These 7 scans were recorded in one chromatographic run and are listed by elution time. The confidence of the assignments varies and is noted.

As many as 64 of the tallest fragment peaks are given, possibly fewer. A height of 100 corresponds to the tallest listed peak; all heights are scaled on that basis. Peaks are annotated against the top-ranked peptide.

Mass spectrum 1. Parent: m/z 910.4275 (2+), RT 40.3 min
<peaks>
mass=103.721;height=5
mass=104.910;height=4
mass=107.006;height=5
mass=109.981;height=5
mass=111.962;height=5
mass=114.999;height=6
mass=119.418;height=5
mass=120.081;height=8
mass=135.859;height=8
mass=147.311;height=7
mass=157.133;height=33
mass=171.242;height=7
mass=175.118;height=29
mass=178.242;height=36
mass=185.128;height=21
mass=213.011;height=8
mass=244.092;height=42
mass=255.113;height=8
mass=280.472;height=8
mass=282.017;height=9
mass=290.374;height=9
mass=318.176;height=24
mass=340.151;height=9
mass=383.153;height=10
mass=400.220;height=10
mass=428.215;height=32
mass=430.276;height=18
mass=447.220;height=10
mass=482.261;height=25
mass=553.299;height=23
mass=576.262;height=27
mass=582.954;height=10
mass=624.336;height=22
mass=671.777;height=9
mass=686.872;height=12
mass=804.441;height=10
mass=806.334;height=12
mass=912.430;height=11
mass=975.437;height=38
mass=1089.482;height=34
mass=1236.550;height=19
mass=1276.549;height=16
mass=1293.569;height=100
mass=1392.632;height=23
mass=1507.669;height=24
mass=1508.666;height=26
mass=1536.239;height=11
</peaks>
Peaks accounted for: y1 +R = 175.118; y2 +E(me) = 318.176; y3 +E = 447.220; y4 +E = 576.262; y8 = 975.437; y9 +N = 1089.482; y10 +F = 1236.550; y11 +G = 1293.569; y12 +V = 1392.632; y13 +D = 1507.669; b2 +AL = 185.128; b4 +QD = 428.215; y11-NH3 = 1276.549; a2 = 157.133; a4 = 400.220; internal QD = 244.092; imm(F) = 120.081; y13 13C = 1508.666
Potential peptides:
  ALQDVGFNGLNDEEE(me)R (85%)
  ALQDVGFNGLNDEE(me)ER (5%)
Error: +1.1 ppm
Explained intensity: 62%
Measured neutral mass: 1818.840 Da
Order not fixed by the main ion series: A1-L2, G9-D12

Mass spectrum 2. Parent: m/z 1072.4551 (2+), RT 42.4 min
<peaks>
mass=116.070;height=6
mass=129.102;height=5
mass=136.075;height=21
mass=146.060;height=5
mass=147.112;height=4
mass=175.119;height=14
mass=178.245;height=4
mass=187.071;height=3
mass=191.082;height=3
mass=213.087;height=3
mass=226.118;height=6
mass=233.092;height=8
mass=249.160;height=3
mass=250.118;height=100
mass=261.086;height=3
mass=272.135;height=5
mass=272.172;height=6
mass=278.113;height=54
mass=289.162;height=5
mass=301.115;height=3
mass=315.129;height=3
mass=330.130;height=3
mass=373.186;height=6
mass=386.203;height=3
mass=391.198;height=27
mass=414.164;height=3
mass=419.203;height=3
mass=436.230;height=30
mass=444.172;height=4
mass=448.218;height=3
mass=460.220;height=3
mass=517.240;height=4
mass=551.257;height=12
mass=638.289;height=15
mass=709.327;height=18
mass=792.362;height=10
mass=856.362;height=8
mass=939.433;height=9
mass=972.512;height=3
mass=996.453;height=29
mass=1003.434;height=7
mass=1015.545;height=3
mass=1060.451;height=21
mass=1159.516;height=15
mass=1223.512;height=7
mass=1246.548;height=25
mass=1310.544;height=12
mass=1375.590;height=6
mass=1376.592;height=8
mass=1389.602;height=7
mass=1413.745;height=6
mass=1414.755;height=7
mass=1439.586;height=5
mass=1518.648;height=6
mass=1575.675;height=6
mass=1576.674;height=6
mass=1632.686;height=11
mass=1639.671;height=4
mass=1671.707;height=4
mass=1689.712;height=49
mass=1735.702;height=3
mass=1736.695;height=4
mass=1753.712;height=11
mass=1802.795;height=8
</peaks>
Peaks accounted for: y1 +R = 175.119; y2 +N = 289.162; y3 +F = 436.230; y4 +D = 551.257; y5 +S = 638.289; y6 +A = 709.327; y7 +M(ox) = 856.362; y8 +F = 1003.434; y9 +G = 1060.451; y10 +Y = 1223.512; y11 +S = 1310.544; y12 +E = 1439.586; y14 +GE(me) = 1639.671; y16 +GG = 1753.712; b2 +NY = 278.113; b3 +I = 391.198; b4 +G = 448.218; y2-NH3 = 272.135; y3-NH3 = 419.203; y7-CH4SO = 792.362; y8-CH4SO = 939.433; y9-CH4SO = 996.453; y10-CH4SO = 1159.516; y11-CH4SO = 1246.548; y12-CH4SO = 1375.590; y13-CH4SO = 1518.648; y14-CH4SO = 1575.675; y15-CH4SO = 1632.686; y16-CH4SO = 1689.712; y16-H2O = 1735.702; y16-NH3 = 1736.695; y17-CH4SO = 1802.795; b2-NH3 = 261.086; b3-H2O = 373.186; a2 = 250.118; internal GGGE(me) = 315.129; internal GE(me)E = 330.130; imm(Y) = 136.075; y12-CH4SO 13C = 1376.592; y14-CH4SO 13C = 1576.674
Potential peptides:
  NYIGGGE(me)ESYGFM(ox)ASDFNR (85%)
Error: +0.2 ppm
Explained intensity: 85%
Measured neutral mass: 2142.896 Da
Order not fixed by the main ion series: N1-Y2, G6-E7

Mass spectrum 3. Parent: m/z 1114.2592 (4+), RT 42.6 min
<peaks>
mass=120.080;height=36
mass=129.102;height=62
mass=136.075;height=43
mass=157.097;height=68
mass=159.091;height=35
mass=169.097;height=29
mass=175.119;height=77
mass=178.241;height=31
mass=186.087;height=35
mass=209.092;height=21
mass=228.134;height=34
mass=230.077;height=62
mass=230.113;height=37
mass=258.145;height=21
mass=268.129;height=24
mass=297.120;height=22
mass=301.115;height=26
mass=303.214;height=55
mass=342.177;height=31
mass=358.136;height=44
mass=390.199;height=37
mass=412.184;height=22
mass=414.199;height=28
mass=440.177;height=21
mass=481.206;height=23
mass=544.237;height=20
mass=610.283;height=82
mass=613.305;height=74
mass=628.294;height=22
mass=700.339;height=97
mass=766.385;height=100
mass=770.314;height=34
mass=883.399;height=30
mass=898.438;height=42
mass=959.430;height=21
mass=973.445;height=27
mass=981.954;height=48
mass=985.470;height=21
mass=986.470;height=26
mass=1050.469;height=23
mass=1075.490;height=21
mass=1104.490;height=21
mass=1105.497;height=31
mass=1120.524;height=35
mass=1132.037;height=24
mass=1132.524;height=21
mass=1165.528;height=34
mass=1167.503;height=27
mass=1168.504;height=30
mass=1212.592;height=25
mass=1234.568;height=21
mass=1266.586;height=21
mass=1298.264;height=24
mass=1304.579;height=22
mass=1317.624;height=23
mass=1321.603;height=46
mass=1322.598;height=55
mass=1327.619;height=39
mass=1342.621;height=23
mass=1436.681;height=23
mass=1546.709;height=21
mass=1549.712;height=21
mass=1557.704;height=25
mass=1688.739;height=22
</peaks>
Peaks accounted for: y3 +NEK = 390.199; y5 +GY = 610.283; y6 +C(cam) = 770.314; y7 +L = 883.399; b6 = 613.305; b7 +S = 700.339; b9 +PT = 898.438; b10 +S = 985.470; b12 +QV = 1212.592; b13 +D = 1327.619; y1-H2O = 129.102; y2-H2O = 258.145; y4-H2O^2 = 268.129; b2-NH3^2 = 120.080; internal VGA = 228.134; internal AND = 301.115; internal VGAN = 342.177; internal GAND = 358.136; internal PTSQ = 414.199; internal PTSQVD = 628.294; imm(Y) = 136.075; imm(W) = 159.091; b10 13C = 986.470
Potential peptides:
  RVGANDSPTSQVDNDNKYWIAQGQAM(ox)FNLSNMLC(cam)GYNEK at M+2 (35%)
  RVGANDSPTSQVDNDNKYWIAQGQAMFNLSNM(ox)LC(cam)GYNEK at M+2 (35%)
  RVGANDSPTSQVDNDNKYW(ox)IAQGQAMFNLSNMLC(cam)GYNEK at M+2 (15%)
Measured neutral mass: 4453.008 Da (M+2 peak)

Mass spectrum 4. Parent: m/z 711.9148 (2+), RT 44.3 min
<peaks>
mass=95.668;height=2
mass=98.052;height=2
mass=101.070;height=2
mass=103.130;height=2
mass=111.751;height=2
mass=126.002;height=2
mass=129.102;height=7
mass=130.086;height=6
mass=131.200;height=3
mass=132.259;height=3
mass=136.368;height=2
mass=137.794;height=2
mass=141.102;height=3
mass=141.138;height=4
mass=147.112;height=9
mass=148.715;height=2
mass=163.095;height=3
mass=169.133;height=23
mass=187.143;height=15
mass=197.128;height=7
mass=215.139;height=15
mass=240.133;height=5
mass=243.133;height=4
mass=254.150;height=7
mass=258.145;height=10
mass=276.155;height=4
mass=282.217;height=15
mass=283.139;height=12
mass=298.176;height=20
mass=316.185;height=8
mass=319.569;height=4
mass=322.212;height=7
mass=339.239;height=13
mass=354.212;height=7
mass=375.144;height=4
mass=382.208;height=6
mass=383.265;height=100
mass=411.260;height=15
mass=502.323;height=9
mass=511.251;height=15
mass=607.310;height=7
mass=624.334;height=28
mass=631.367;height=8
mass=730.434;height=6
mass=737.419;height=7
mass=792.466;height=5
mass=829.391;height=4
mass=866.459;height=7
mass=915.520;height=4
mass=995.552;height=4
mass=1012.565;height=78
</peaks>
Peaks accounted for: y1 +K = 147.112; y2 +E = 276.155; y4 +LI = 502.323; y5 +E = 631.367; y6 +V = 730.434; y8 +AN = 915.520; y9 +P = 1012.565; b2 +TI = 215.139; b3 +T(-h2o) = 298.176; b4 +I = 411.260; b8 = 792.466; y1-H2O = 129.102; y1-NH3 = 130.086; y2-H2O = 258.145; b2-H2O = 197.128; a2 = 187.143; a4 = 383.265; internal PAN = 283.139; internal PANV = 382.208; internal PANVE = 511.251; internal PANVEL = 624.334
Potential peptides:
  TIT(-h2o)IPANVELIEK (50%)
Measured neutral mass: 1421.815 Da

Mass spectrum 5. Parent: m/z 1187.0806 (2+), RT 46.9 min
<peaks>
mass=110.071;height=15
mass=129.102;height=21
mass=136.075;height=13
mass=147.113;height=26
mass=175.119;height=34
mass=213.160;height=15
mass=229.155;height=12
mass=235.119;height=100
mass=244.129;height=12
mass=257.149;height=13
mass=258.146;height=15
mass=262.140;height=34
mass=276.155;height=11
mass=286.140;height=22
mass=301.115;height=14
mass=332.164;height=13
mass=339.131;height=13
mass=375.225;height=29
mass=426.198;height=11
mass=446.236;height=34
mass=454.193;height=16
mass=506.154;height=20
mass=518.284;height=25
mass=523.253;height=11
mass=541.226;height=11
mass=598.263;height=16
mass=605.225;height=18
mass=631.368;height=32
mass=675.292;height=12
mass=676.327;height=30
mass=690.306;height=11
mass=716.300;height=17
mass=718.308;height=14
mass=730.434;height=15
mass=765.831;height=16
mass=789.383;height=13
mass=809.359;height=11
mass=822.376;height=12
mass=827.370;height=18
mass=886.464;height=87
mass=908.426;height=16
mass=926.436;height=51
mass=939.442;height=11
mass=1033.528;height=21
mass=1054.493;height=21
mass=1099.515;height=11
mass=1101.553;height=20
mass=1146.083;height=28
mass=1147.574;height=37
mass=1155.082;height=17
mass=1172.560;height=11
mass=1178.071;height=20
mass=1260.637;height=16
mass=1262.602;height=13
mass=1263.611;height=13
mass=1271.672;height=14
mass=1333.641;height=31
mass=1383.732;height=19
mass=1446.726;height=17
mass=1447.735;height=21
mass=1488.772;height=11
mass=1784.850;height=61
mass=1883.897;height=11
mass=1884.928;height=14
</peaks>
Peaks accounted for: y1 +K = 147.113; y2 +D = 262.140; y3 +I = 375.225; y4 +E(me) = 518.284; y5 +L = 631.368; y6 +V = 730.434; y13 = 1447.735; b2 +HP = 235.119; b5 +SEF = 598.263; b7 +TQ = 827.370; b8 +V = 926.436; b10 +GA = 1054.493; b13^2 +DM(ox)D = 716.300; b14^2 +V = 765.831; b15^2 +I = 822.376; y1-H2O = 129.102; y2-H2O = 244.129; y13-CH4SO = 1383.732; b7-H2O = 809.359; b8-H2O = 908.426; p-CH4SO^2 = 1155.082; p-H2O^2 = 1178.071; internal PSEFTQ = 690.306; imm(H) = 110.071
Potential peptides:
  HPSEFTQVGADM(ox)DVIVLE(me)IDK (90%)
Error: -4.4 ppm
Explained intensity: 42%
Measured neutral mass: 2372.147 Da
Order not fixed by the main ion series: H1-P2, S3-F5, T6-Q7, G9-A10, D11-D13

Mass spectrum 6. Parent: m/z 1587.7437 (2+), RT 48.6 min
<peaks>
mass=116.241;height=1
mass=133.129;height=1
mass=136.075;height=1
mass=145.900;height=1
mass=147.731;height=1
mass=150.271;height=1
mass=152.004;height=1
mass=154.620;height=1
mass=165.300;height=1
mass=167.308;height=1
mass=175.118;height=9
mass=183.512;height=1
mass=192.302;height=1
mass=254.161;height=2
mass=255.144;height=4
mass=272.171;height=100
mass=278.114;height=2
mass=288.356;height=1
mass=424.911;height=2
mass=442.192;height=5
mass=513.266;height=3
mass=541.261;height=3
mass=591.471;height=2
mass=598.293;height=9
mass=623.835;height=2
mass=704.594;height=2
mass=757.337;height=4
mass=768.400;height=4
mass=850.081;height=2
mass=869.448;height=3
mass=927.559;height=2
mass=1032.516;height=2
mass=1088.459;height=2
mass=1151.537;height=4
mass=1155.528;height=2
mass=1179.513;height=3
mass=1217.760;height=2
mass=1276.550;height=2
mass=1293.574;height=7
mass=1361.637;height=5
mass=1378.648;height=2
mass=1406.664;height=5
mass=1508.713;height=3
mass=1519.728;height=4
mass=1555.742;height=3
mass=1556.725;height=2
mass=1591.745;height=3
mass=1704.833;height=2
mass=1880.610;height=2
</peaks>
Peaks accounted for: y1 +R = 175.118; y2 +P = 272.171; y5 +PND = 598.293; y7 +GL = 768.400; y8 +T = 869.448; y9 +Y = 1032.516; y13 = 1361.637; y14 +F = 1508.713; b4 = 442.192; b5 +V = 541.261; b7 +TD = 757.337; b11 = 1179.513; b12 +N = 1293.574; b13 +I = 1406.664; b14 +L = 1519.728; y2-H2O = 254.161; y2-NH3 = 255.144; y15-CH4SO = 1591.745; y16-CH4SO = 1704.833; b12-NH3 = 1276.550; a5 = 513.266; a11 = 1151.537; p-CH4SO^2 = 1555.742; imm(Y) = 136.075
Potential peptides:
  (+26)-QGTEVTDIDGHNILM(ox)FGSNAYTGLPNDPR (90%)
Error: +0.1 ppm
Explained intensity: 83%
Measured neutral mass: 3173.473 Da
Order not fixed by the main ion series: Q1-E4, T6-D7, I8-H11, G17-A20, G23-L24, P25-D27

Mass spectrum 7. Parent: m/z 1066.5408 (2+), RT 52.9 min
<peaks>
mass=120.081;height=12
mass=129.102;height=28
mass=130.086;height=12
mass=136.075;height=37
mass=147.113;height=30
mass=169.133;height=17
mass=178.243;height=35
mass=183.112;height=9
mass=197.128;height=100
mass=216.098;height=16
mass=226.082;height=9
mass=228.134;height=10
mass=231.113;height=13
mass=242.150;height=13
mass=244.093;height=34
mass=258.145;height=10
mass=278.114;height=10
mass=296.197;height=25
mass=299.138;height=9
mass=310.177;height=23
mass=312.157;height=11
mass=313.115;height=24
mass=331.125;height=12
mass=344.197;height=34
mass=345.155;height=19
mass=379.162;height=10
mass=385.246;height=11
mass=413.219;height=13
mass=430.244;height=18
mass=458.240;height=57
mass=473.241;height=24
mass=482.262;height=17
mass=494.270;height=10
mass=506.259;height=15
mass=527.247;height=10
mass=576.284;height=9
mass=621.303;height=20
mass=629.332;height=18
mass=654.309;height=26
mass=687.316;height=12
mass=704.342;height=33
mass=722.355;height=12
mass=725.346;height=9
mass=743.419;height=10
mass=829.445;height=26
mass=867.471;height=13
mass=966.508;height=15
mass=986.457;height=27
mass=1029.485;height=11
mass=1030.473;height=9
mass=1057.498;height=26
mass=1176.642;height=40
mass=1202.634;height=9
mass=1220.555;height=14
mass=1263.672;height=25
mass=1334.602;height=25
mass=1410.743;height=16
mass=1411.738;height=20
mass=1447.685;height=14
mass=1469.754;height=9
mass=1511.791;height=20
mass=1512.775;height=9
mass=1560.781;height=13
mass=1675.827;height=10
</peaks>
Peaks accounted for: y1 +K = 147.113; y2 +Y = 310.177; y3 +Y = 473.241; y5 +GV = 629.332; y7 +SL = 829.445; y8 +H = 966.508; y10 +PI = 1176.642; y11 +S = 1263.672; y12 +F = 1410.743; y13 +T = 1511.791; b2 +(+26)-IG = 197.128; b3 +F = 344.197; b4 +N = 458.240; b5 +Y = 621.303; b6 +T = 722.355; b14 = 1560.781; y1-H2O = 129.102; y1-NH3 = 130.086; b6-H2O = 704.342; a2 = 169.133; a4 = 430.244; internal SLG = 258.145; internal NY = 278.114; internal NYT = 379.162; imm(F) = 120.081; imm(Y) = 136.075; y12 13C = 1411.738
Potential peptides:
  (+26)-IGFNYTFSPIHSLGVYYK (90%)
Error: -5.1 ppm
Explained intensity: 55%
Measured neutral mass: 2131.067 Da
Order not fixed by the main ion series: I1-G2, P9-I10, S12-L13

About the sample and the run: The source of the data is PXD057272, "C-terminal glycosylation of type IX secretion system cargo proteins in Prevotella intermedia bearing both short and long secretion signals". organism=Prevotella intermedia ATCC 25611 = DSM 20706. Conditions of this sample: strain: ATCC 25611; medium: brain-heart infusion and tryptic soy broth with hemin, vitamin K and cysteine; time: 24 h growth. For digestion, trypsin was used. Instrument | Orbitrap Fusion Lumos.